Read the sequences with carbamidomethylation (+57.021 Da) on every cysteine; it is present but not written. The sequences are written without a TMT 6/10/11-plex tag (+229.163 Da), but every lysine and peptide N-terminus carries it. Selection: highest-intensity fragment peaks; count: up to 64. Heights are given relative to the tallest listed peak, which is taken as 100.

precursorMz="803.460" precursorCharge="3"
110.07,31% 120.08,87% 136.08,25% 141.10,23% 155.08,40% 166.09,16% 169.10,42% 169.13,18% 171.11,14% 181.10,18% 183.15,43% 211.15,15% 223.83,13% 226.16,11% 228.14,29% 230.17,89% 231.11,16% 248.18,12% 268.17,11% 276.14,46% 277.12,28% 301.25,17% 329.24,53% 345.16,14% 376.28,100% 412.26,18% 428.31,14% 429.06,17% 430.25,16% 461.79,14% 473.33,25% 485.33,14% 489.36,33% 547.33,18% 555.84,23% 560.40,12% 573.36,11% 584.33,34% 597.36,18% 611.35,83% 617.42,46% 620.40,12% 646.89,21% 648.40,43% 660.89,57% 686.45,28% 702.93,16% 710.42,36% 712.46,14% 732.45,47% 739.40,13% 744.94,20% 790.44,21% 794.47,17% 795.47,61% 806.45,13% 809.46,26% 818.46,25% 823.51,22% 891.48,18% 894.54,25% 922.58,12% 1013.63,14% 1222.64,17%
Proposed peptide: VPFIHVGNQVVSELGPIVQF 99%
Chemical formula: C111[13C]4H179N26[15N]O29; Monoisotopic mass: 2407.3467 Da; Matched intensity: 42%; Species: Mus musculus; Specificity: one end was not made by the enzyme; Residues the ladder does not order: P2-F3, G7-N8, S12-E13, L14-Q19
Peak identities:
  230.17 tag ion
  120.08 immonium F
  611.35 b9++
  660.89 b10++
  329.24 b1+
  276.14 y2-H2O+
  710.42 b11++
  110.07 immonium H
  686.45 b4+
  277.12 y2-NH3+
  809.46 b13-H2O++
  818.46 b13++
  823.51 b5+
  744.94 b12-H2O++
  547.33 b8++
  412.26 b5++
  301.25 a1+
  166.09 y1+
  461.79 b6++
  922.58 b6+
  573.36 b3+
  268.17 int(LGP)

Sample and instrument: The biological source of the sample is Mus musculus. The study examines how protein isoform usage in the mouse heart changes with age and with isoproterenol-induced pathological hypertrophy, compared with the fetal gene program. Adult and aged mice of both sexes received saline or isoproterenol by osmotic pump for 7 or 14 days. Left ventricle proteomes were multiplexed with TMT 10-plex. Conditions of this sample: strain: C57BL/6J; material: heart left ventricle. Digestion: trypsin. The mass spectrometer used was Q Exactive, with HCD as the fragmentation method.